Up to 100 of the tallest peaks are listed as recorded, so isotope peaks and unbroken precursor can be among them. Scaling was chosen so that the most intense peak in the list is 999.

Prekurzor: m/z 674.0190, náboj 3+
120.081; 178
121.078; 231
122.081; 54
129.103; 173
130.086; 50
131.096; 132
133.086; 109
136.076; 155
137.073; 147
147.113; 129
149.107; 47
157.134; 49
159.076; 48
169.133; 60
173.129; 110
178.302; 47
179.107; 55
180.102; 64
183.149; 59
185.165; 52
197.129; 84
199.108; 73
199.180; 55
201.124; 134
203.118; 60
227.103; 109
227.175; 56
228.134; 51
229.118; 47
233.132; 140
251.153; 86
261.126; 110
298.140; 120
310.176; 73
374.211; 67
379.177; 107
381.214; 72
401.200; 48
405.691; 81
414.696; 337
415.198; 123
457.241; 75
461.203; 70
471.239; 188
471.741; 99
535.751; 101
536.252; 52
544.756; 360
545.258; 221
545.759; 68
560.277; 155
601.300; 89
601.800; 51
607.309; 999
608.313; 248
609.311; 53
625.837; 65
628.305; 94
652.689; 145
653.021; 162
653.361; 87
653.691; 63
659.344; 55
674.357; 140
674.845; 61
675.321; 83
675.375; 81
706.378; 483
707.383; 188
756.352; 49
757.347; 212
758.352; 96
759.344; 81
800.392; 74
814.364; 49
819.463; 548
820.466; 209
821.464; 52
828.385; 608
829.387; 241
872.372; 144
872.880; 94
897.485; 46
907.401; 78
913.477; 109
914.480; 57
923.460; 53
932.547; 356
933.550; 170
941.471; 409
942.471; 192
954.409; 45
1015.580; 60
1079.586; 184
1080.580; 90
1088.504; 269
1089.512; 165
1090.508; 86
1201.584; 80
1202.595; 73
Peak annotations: 129.103 y1-H2O | 130.086 y1-NH3 | 136.076 immonium Y | 147.113 y1 | 169.133 internal-VP-CO | 197.129 internal-VP | 199.108 internal-TP | 199.180 internal-IL-CO | 227.103 internal-PE | 227.175 internal-IL | 233.132 internal-LM[+15.9949]-CO | 261.126 internal-LM[+15.9949] | 298.140 internal-PEA | 310.176 y2 | 374.211 internal-LM[+15.9949]I | 379.177 b7++ | 381.214 y3 | 405.691 b8-H2O++ | 414.696 b8++ | 415.198 b8++ isotope | 461.203 internal-EALM[+15.9949] | 471.239 b9++ | 471.741 b9++ isotope | 535.751 b10-H2O++ | 536.252 b10-H2O++ isotope | 544.756 b10++ | 545.258 b10++ isotope | 545.759 b10++ 2nd isotope | 601.300 b11++ | 601.800 b11++ isotope | 607.309 y5 | 608.313 y5 isotope | 609.311 y5 2nd isotope | 628.305 b6 | 652.689 p-CH4SO+++ | 653.021 p-CH4SO+++ isotope | 653.361 p-CH4SO+++ 2nd isotope | 653.691 p-CH4SO+++ 3rd isotope | 706.378 y6 | 707.383 y6 isotope | 757.347 b7 | 758.352 b7 isotope | 759.344 b7 2nd isotope | 800.392 a8 | 819.463 y7 | 820.466 y7 isotope | 821.464 y7 2nd isotope | 828.385 b8 | 829.387 b8 isotope | 913.477 a9 | 914.480 a9 isotope | 923.460 b9-H2O | 932.547 y8 | 933.550 y8 isotope | 941.471 b9 | 942.471 b9 isotope | 1015.580 y9-CH4SO | 1079.586 y9 | 1080.580 y9 isotope | 1088.504 b10 | 1089.512 b10 isotope | 1090.508 b10 2nd isotope | 1201.584 b11 | 1202.595 b11 isotope
Rank 1: SGRTPEEALM[+15.9949]ILVPEAYK (very high, 99%)
Chemical formula: C89H146N22O29S | Precursor mass error: +0.2 ppm | Protein match: Ferredoxin-dependent glutamate synthase 1, chloroplastic/mitochondrial (GLU1, Q9ZNZ7) | Protein's organism: Arabidopsis thaliana | Residues the ladder does not order: S1-E6, P14-E15

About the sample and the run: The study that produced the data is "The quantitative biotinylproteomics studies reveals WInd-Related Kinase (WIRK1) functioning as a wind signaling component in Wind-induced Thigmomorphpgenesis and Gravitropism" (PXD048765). The origin of the sample is Arabidopsis thaliana. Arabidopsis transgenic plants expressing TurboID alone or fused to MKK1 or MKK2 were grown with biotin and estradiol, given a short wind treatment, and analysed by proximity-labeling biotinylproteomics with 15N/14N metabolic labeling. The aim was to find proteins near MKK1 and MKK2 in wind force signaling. The sample: material: aerial parts; treatment: wind 4 m/s for 5 min; genotype: MKK1-TurboID transgenic. Data were collected on Orbitrap Fusion Lumos.